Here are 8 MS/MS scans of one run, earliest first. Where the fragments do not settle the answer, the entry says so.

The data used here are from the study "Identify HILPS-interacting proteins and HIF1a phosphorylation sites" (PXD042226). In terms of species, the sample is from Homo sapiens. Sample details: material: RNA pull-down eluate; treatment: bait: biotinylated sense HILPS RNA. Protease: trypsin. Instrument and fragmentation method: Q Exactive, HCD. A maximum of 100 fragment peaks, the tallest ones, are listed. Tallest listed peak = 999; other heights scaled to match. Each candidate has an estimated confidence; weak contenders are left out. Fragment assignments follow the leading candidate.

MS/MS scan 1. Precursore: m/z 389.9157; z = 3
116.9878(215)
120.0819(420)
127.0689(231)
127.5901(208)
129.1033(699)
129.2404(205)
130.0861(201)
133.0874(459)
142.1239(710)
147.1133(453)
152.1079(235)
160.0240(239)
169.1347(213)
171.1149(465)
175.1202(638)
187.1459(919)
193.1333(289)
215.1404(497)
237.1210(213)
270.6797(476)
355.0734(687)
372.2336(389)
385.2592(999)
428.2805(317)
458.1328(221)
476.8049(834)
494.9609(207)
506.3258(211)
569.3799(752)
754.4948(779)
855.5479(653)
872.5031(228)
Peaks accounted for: 175.1202: y1, 187.1459: a2, 193.1333: y3++, 215.1404: b2, 385.2592: y3, 428.2805: y8++, 476.8049: y9++, 569.3799: y5, 754.4948: y7, 855.5479: y8
Call: LTPTGKAIPIR selected as M+1
Reliability: firm, 99%
Elemental formula: C53H95N15O14

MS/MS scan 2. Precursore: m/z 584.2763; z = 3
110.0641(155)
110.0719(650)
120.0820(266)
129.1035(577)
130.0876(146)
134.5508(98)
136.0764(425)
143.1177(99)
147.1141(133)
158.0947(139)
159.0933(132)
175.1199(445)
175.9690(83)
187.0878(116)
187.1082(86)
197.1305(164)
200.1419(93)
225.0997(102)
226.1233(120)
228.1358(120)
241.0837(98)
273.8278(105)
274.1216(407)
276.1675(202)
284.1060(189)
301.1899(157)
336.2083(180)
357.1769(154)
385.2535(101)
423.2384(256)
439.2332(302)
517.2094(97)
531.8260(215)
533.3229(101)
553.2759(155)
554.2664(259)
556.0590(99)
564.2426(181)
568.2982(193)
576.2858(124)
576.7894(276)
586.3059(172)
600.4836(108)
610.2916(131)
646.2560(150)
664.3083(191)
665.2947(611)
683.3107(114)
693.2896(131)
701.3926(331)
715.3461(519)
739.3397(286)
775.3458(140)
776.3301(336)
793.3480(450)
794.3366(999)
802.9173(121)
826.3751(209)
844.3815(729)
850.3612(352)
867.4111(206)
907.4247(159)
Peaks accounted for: none
Call: unknown

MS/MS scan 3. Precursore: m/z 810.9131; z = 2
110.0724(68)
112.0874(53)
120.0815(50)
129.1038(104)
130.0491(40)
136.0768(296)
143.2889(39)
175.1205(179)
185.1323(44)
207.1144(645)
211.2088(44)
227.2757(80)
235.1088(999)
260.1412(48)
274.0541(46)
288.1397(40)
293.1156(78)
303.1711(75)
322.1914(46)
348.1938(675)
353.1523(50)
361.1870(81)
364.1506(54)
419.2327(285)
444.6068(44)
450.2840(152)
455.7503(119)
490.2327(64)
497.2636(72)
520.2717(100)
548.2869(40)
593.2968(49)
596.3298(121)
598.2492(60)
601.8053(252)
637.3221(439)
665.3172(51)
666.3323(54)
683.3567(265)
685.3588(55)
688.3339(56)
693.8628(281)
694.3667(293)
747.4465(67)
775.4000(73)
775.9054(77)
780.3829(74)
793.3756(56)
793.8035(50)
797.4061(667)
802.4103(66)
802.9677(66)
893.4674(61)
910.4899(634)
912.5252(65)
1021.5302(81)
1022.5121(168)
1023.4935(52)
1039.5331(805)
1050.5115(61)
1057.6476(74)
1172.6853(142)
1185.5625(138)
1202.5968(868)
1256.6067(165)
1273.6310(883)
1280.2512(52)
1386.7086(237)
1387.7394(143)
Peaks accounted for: 110.0724: imm H, 112.0874: imm R-NH3, 136.0768: imm Y, 175.1205: y1, 207.1144: a2, 235.1088: b2, 293.1156: internal-YE, 348.1938: b3, 364.1506: internal-AYE, 419.2327: b4, 455.7503: y7++, 497.2636: y3, 520.2717: y8++, 593.2968: y9-NH3++, 596.3298: y4, 601.8053: y9++, 637.3221: y10++, 666.3323: y5-NH3, 683.3567: y5, 685.3588: y11-NH3++, 693.8628: y11++, 694.3667: y11++ isotope, 775.4000: y12++, 775.9054: y12++ isotope, 780.3829: y6-NH3, 797.4061: y6, 802.4103: precursor-NH3++, 893.4674: y7-NH3, 910.4899: y7, 1021.5302: y8-H2O, 1022.5121: y8-NH3, 1039.5331: y8, 1185.5625: y9-NH3, 1202.5968: y9, 1256.6067: y10-NH3, 1273.6310: y10, 1386.7086: y11
Call: AYIAYELNSVQH[+57.0215]R
Reliability: fair, 75%

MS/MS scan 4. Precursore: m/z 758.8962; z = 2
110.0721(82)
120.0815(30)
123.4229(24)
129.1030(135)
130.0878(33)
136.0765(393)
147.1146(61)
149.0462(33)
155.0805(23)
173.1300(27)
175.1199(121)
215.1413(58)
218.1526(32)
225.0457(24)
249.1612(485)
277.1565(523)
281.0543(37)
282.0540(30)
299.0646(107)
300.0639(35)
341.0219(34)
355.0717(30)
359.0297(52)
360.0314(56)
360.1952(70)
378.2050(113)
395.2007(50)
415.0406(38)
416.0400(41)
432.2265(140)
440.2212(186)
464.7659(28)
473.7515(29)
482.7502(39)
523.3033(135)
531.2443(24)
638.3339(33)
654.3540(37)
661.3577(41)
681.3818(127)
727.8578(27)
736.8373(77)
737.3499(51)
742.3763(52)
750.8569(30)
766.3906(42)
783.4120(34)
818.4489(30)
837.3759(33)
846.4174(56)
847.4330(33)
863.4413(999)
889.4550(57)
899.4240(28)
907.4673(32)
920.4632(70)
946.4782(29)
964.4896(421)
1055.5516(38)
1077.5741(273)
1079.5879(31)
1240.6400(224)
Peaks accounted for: 136.0765: imm Y, 175.1199: y1, 215.1413: internal-LT, 249.1612: a2, 277.1565: b2, 360.1952: internal-YLT-H2O, 378.2050: internal-YLT, 432.2265: y6++, 440.2212: b3, 482.7502: y7++, 523.3033: y3, 638.3339: y4, 654.3540: b5, 766.3906: y5, 846.4174: y6-NH3, 863.4413: y6, 946.4782: y7-H2O, 964.4896: y7, 1077.5741: y8, 1240.6400: y9
Call: YLYLTPQDYK[+57.0215]R
Reliability: fair, 75%

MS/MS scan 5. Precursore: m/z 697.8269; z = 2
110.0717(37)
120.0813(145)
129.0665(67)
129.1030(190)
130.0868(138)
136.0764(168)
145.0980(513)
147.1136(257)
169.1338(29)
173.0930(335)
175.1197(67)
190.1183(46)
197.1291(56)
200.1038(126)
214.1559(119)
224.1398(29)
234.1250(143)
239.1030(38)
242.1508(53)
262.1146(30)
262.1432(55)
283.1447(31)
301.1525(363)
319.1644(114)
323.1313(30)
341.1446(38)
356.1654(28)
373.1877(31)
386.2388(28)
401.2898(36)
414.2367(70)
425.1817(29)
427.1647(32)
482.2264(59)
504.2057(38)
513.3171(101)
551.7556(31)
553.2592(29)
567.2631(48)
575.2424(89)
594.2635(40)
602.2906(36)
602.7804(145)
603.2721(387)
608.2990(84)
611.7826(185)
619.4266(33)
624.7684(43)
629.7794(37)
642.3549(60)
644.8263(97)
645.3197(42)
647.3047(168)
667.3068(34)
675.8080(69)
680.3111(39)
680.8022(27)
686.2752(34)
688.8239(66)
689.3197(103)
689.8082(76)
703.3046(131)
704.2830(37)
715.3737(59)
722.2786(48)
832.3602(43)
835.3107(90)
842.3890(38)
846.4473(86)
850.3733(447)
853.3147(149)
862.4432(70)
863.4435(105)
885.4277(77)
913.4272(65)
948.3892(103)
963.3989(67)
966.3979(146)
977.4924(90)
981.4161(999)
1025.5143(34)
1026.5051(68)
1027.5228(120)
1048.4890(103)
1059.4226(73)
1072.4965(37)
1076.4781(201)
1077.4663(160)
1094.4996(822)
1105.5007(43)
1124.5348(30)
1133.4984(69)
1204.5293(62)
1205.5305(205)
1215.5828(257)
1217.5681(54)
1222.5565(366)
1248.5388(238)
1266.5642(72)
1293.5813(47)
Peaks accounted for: none
Call: unassigned

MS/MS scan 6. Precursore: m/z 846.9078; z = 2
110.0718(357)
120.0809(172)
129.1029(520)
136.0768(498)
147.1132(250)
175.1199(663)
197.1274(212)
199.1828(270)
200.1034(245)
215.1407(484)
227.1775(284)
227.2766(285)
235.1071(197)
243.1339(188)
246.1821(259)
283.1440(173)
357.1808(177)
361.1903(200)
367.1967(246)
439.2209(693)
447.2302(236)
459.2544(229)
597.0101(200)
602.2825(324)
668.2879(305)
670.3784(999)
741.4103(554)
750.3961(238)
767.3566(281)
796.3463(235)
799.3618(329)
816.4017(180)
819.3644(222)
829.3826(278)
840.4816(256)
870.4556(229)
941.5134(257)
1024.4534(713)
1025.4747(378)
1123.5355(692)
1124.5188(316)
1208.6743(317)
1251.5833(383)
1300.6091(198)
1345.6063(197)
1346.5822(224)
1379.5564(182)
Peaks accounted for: 129.1029: y1-H2O, 136.0768: imm Y, 147.1132: y1, 215.1407: a2, 243.1339: b2, 367.1967: y3, 668.2879: y6, 767.3566: y7, 1024.4534: y9, 1123.5355: y10, 1251.5833: y11
Call: ELAQQVQ[+0.9840]QVADDYGK
Reliability: fair, 70%
Runners-up: ELAQQVQQ[+0.9840]VADDYGK - speculative, 30%
The site of the modification is ambiguous.

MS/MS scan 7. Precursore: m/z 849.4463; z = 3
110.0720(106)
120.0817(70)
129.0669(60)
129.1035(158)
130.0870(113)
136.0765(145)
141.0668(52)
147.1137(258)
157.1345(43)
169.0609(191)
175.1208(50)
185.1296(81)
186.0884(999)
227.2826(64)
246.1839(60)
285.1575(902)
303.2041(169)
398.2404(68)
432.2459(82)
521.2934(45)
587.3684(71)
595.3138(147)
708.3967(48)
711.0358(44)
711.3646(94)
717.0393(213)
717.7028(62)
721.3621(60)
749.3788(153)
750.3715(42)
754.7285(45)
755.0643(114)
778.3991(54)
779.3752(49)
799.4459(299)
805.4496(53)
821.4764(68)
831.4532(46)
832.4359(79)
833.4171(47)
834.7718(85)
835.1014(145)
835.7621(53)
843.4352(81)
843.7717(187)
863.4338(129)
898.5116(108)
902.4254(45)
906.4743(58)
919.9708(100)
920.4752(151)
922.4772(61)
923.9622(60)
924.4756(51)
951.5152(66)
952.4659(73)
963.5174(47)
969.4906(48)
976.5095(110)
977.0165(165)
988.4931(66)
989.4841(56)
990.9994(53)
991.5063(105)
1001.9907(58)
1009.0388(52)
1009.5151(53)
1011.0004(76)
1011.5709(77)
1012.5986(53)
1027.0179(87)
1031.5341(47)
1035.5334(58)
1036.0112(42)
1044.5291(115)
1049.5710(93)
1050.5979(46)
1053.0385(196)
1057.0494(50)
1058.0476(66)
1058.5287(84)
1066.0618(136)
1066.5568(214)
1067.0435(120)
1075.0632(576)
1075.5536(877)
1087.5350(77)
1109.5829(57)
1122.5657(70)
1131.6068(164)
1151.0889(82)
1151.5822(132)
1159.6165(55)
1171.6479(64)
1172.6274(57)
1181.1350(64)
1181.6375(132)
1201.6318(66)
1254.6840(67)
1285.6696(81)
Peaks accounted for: 110.0720: imm H, 129.1035: y1-H2O, 130.0870: y1-NH3, 136.0765: imm Y, 147.1137: y1, 169.0609: b2-NH3, 186.0884: b2, 246.1839: y2, 285.1575: b3, 303.2041: y3, 398.2404: b4, 432.2459: y4, 595.3138: y5, 708.3967: y6, 749.3788: b14++, 754.7285: y20+++, 755.0643: y20+++ isotope, 821.4764: y7, 843.4352: precursor-H2O+++, 843.7717: precursor-NH3+++, 863.4338: b16++, 919.9708: b17++, 920.4752: b17++ isotope, 922.4772: y16++, 976.5095: b18++, 977.0165: b18++ isotope, 990.9994: y17++, 991.5063: y17++ isotope, 1012.5986: b10-H2O, 1049.5710: y9, 1058.0476: b19++, 1066.0618: y19-H2O++, 1066.5568: y19-NH3++, 1075.0632: y19++, 1122.5657: b20++, 1131.6068: y20++, 1151.0889: b21++, 1151.5822: b21++ isotope, 1172.6274: y21-NH3++, 1181.1350: y21++, 1181.6375: y21++ isotope
Call: GQVLPAHTLLNTVDVELIYEGVK with a calcium ion in place of two protons (+37.947 Da) (unlocalised)
Reliability: good, 90%

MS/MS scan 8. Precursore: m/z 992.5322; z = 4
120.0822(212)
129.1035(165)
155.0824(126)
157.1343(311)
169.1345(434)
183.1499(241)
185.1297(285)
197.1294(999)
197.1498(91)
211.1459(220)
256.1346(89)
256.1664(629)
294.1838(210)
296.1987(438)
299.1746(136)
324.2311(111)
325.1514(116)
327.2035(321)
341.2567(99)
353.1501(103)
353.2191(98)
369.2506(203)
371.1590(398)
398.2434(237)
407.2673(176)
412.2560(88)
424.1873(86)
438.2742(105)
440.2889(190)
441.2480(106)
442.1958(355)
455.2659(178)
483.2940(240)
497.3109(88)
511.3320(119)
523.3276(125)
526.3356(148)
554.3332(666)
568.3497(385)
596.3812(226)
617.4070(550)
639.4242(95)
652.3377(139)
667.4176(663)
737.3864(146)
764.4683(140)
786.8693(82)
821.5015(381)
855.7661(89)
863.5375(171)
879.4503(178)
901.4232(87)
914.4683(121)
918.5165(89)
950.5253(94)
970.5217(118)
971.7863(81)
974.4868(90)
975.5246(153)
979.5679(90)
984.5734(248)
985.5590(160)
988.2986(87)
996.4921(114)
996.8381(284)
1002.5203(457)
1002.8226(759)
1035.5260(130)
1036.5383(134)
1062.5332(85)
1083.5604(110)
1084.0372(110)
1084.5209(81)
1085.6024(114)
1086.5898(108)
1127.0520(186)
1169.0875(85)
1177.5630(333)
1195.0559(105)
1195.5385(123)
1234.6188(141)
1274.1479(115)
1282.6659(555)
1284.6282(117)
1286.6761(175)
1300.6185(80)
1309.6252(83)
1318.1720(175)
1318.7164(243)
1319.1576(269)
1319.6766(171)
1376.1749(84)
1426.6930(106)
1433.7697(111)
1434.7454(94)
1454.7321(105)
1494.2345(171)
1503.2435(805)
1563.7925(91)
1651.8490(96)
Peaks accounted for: 120.0822: imm F, 129.1035: y1-H2O, 157.1343: a2, 185.1297: b2, 256.1664: b3, 294.1838: y2, 296.1987: internal-VPV, 299.1746: internal-AAGV, 324.2311: internal-PII, 327.2035: internal-AIAA, 341.2567: a4, 353.2191: internal-GVPV, 369.2506: b4, 371.1590: internal-PGTD, 407.2673: y3, 440.2889: b5, 442.1958: internal-PGTDA, 511.3320: b6, 568.3497: b7, 617.4070: y5, 639.4242: a8, 667.4176: b8, 764.4683: b9, 821.5015: y7, 863.5375: b10, 984.5734: y8, 1002.5203: y27+++, 1035.5260: y28+++, 1083.5604: y18++, 1085.6024: y9, 1127.0520: y19++, 1169.0875: y20-NH3++, 1177.5630: y20++, 1274.1479: y22-NH3++, 1282.6659: y22++, 1286.6761: y11, 1318.1720: y23++, 1433.7697: y12, 1454.7321: y26++, 1494.2345: y27-H2O++, 1503.2435: y27++
Call: AIAIAAGVPVVPGTDAPITSLH[+15.9949]EAHEFSNTYGFPIIFK
Reliability: speculative, 35%
Runners-up: AIAIAAGVPVVPGTDAPITSLHEAH[+15.9949]EFSNTYGFPIIFK - speculative, 35%
The site of the modification is ambiguous.